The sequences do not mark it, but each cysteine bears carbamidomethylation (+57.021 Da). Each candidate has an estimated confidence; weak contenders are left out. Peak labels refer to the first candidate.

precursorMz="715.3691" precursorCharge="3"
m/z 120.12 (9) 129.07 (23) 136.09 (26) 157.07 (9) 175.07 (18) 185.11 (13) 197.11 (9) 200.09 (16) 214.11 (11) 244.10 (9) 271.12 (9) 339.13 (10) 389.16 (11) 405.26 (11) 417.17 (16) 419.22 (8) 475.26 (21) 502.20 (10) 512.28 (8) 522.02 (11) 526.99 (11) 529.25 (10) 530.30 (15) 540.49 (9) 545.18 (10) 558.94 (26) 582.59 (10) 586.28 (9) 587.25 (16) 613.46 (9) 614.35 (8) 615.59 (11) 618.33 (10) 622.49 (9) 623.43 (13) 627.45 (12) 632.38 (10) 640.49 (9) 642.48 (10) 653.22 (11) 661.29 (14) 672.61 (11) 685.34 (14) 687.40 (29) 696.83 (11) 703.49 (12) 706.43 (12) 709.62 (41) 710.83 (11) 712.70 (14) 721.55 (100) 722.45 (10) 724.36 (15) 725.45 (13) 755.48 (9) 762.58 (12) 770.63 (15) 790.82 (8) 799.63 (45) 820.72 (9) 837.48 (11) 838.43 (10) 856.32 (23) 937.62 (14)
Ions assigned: 175.07 is y1 +R | 475.26 is y3 +HY | 687.40 is y5 +PD | 558.94 is y9++ | 623.43 is y10++ +E | 721.55 is y12++ +PV | 799.63 is y14++ +GV | 856.32 is y15++ +I | 937.62 is y16++ +Y | 200.09 is b2 +QA | 271.12 is b3 +A | 703.49 is b7 | 417.17 is b4-NH3 | 529.25 is b5-H2O | 586.28 is b6-H2O | 587.25 is b6-NH3 | 685.34 is b7-H2O | 530.30 is b5-NH3 or y8++ | 709.62 is p-H2O+++ | 120.12 is immonium F | 136.09 is immonium Y
Sequence: QAAYIGVPVEGPFKPDHYR 0.99
Chemical formula: C100H146N26O27 | Calculated mass: 2143.0851 Da | Mass error: +0.2 ppm | Intensity explained: 51% | Bond coverage: 10 of 18 | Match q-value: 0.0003 | From protein: Adenosylhomocysteinase (ahcY, A0ABU5LNU6) | Order not shown by the fragments: Q1-A2, G6-V7, P8-V9, G11-K14, P15-D16, H17-Y18

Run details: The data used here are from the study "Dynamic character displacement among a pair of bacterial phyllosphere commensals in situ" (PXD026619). The study covers Rhizobium sp. Leaf68 and Sphingomonas sp. Leaf257. Protease for the digest: trypsin. Fragmentation was carried out by HCD, with Orbitrap Fusion as the instrument. Fragment masses are of low resolution, good to about 0.5 m/z.